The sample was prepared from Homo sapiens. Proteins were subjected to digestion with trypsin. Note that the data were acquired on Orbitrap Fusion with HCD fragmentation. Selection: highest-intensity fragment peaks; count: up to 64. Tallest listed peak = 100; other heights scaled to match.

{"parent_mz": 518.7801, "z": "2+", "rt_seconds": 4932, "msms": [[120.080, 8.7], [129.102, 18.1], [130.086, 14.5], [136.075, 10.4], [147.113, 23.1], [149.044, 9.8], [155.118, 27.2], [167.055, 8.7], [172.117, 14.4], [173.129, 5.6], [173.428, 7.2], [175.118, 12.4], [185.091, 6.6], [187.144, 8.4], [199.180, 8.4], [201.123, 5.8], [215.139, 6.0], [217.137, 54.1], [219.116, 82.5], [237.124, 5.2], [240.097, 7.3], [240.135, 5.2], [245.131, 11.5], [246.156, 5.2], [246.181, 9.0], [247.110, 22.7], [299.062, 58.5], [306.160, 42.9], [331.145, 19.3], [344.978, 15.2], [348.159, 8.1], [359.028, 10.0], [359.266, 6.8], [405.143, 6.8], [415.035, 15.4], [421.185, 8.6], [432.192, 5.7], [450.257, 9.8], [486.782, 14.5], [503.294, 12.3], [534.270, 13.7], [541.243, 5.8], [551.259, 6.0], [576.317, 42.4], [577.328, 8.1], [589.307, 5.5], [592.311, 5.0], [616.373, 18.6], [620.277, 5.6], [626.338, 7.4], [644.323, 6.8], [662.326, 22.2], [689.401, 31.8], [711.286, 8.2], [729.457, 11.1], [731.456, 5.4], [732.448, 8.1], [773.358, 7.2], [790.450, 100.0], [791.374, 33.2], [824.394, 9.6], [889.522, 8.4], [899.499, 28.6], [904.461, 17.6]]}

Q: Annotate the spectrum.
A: 147.113 is y1 | 246.181 is y2 | 359.266 is y3 | 576.317 is y5 | 689.401 is y6 | 790.450 is y7 | 889.522 is y8 | 247.110 is b2 | 348.159 is b3 | 791.374 is b7 | 129.102 is y1-18 | 130.086 is y1-17 | 219.116 is a2 | 486.782 is precursor-64^2 | 331.145 is int. LGC(cam) | 432.192 is int. TLGC(cam)

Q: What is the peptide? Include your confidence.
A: M(ox)VTLGC(cam)LVK
Confidence: high, 99%

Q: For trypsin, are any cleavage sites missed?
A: There are none.

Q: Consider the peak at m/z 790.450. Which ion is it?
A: Peak m/z 790.450 -> y7: the last 7 residues (TLGCLVK), charge 1+.

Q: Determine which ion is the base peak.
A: m/z 790.450 is due to y7, that is, the last 7 residues (TLGCLVK), charge 1+.